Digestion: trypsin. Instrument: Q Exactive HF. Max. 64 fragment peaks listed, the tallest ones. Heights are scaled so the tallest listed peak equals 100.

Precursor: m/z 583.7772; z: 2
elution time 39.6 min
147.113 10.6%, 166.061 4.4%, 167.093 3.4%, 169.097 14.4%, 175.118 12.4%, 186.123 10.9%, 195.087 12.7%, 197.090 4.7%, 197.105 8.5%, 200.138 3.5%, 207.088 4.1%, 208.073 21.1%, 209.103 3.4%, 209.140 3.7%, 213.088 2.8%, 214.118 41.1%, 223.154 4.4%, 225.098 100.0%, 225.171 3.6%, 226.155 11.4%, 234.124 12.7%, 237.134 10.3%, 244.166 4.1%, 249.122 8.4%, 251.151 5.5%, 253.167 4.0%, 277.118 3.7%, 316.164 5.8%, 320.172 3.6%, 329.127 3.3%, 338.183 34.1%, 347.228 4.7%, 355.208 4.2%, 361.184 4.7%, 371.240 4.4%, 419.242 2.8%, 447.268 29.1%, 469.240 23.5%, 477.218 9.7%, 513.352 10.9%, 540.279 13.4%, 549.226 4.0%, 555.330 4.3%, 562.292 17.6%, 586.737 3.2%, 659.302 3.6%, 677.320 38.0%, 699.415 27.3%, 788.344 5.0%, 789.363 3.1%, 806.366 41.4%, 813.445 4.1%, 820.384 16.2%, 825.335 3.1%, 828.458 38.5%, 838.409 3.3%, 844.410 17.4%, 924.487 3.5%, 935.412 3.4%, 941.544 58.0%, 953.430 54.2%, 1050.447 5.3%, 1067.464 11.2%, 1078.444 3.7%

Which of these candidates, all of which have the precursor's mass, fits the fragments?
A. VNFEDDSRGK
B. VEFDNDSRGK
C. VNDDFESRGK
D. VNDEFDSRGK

A - VNFEDDSRGK.

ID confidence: 0.99
Labelled peaks: 147.113 y1 +K | 447.268 y4 +SRG | 562.292 y5 +D | 677.320 y6 +D | 806.366 y7 +E | 953.430 y8 +F | 477.218 y8²⁺ | 1067.464 y9 +N | 214.118 b2 +VN | 361.184 b3 +F | 659.302 y6-H2O | 788.344 y7-H2O | 935.412 y8-H2O | 1050.447 y9-NH3 | 197.090 b2-NH3 | 186.123 a2